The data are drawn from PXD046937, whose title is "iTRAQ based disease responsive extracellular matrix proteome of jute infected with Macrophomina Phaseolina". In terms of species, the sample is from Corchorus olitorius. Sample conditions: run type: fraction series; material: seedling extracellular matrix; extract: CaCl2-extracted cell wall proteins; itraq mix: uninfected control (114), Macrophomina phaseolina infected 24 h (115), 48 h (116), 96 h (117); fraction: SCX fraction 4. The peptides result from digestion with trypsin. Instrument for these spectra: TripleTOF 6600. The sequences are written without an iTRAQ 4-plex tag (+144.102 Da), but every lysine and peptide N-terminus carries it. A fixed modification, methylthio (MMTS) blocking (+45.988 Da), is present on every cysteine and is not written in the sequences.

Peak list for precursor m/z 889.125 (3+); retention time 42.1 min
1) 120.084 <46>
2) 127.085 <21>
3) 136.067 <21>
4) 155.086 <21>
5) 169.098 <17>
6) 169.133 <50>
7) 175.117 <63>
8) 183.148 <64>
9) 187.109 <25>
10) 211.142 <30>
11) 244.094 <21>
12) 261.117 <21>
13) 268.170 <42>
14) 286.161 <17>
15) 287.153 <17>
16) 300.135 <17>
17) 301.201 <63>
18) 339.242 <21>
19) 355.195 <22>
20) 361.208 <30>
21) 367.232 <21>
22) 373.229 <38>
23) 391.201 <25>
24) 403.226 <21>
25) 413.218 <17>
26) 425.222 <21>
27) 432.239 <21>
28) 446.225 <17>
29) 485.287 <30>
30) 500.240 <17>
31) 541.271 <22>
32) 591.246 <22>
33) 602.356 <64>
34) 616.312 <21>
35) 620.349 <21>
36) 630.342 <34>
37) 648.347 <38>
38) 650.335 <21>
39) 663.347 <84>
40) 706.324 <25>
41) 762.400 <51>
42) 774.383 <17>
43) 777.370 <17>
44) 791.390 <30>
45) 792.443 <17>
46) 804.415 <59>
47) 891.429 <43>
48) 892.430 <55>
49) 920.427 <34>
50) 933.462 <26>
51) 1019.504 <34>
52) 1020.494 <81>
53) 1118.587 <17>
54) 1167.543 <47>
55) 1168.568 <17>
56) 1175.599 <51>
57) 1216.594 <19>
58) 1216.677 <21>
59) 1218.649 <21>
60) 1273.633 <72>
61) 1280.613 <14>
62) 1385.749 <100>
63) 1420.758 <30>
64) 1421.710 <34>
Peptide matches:
* GVPSYNEFEIPIGVVEQPYVER - confident
Formula: C120[13C]3H185N28[15N]O37
Cleavages seen: 14 of 21
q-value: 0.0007
Species: Corchorus olitorius
Stretches of unproven order: G1-V2, P3-S4, F8-E9, P11-I12, V15-E16, P18-Y19, V20-E21
Fragment annotation: y12 at 1385.749, y5 at 663.347, b8-18 at 1020.494, b2 at 301.201, y1 at 175.117, b6 at 762.400, y10 at 1175.599, b9 at 1167.543, b7 at 891.429, b5 at 648.347, b5-18 at 630.342, y8 at 1019.504, y6 at 791.390, b4 at 485.287, a5 at 620.349, int. PIGV at 367.232, y3 at 403.226, y6-17 at 774.383, y9 at 1118.587, b10 at 1280.613